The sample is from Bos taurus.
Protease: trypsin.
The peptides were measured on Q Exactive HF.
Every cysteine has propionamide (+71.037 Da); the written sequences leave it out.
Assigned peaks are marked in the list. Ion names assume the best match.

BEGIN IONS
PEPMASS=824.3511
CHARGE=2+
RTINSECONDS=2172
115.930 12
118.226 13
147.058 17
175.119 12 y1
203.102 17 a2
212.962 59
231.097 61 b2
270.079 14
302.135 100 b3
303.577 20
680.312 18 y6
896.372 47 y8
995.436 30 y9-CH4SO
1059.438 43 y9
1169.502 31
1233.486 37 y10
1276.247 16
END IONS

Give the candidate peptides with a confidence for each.
* TEALCYTDDTAM[+15.9949]AR (high, 99%)

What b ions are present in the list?
b2 and b3.

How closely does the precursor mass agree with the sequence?
Error in ppm: -2.4 (calculated m/z 824.3531).

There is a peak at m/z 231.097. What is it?
Assignment for m/z 231.097: b2, i.e. the first 2 residues (TE), charge 1+.

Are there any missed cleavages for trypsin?
There are none.